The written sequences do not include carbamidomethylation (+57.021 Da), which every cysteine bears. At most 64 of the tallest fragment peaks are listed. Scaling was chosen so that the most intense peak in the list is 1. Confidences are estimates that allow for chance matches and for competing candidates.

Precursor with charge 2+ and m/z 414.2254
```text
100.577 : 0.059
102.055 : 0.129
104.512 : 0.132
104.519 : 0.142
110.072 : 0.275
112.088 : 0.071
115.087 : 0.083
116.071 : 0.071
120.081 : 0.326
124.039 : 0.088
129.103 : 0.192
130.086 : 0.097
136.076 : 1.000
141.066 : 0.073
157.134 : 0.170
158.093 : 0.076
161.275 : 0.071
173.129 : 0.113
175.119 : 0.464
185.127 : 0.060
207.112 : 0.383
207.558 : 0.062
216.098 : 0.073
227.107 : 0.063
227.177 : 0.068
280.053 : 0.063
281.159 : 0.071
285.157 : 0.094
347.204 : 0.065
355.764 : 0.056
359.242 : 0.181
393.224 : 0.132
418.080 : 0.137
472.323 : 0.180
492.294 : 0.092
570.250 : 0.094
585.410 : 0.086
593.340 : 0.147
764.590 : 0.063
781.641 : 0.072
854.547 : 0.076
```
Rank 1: AYTVFAR (confidence 95%)
Molecular formula: C39H58N10O10
Monoisotopic mass: 826.4337 Da
Mass error: +3.0 ppm
Intensity explained: 45%
Bonds covered: 4 of 6
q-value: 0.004
Protein: Peptidoglycan D,D-transpeptidase FtsI (ftsI, A0ABR4RAF9)
Position in protein: 423-429
Species: Bordetella bronchiseptica
Order taken from the database: A1-Y2, F5-A6
Interpreted peaks:
```text
100.577 : 0.059 <unassigned>
102.055 : 0.129 <unassigned>
104.512 : 0.132 <unassigned>
104.519 : 0.142 <unassigned>
110.072 : 0.275 <unassigned>
112.088 : 0.071 <imm(R-NH3)>
115.087 : 0.083 <unassigned>
116.071 : 0.071 <unassigned>
120.081 : 0.326 <imm(F)>
124.039 : 0.088 <unassigned>
129.103 : 0.192 <unassigned>
130.086 : 0.097 <unassigned>
136.076 : 1.000 <imm(Y)>
141.066 : 0.073 <unassigned>
157.134 : 0.170 <unassigned>
158.093 : 0.076 <y1-NH3>
161.275 : 0.071 <unassigned>
173.129 : 0.113 <unassigned>
175.119 : 0.464 <y1>
185.127 : 0.060 <unassigned>
207.112 : 0.383 <a2>
207.558 : 0.062 <unassigned>
216.098 : 0.073 <unassigned>
227.107 : 0.063 <unassigned>
227.177 : 0.068 <unassigned>
280.053 : 0.063 <unassigned>
281.159 : 0.071 <unassigned>
285.157 : 0.094 <unassigned>
347.204 : 0.065 <unassigned>
355.764 : 0.056 <unassigned>
359.242 : 0.181 <unassigned>
393.224 : 0.132 <y3>
418.080 : 0.137 <unassigned>
472.323 : 0.180 <unassigned>
492.294 : 0.092 <y4>
570.250 : 0.094 <unassigned>
585.410 : 0.086 <unassigned>
593.340 : 0.147 <y5>
764.590 : 0.063 <unassigned>
781.641 : 0.072 <unassigned>
854.547 : 0.076 <unassigned>
```

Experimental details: Source organism: Bordetella bronchiseptica. French press lysis; ultracentrifugation into soluble and insoluble fractions; short SDS-PAGE stacking, one gel slice per sample, in-gel trypsin digestion; nanoLC C18 500 mm, 170 min gradient; Q Exactive HCD top-15 DDA. Experimental condition: material: cells; medium: Stainer-Scholte medium. For digestion, trypsin was used. Data acquired on Q Exactive.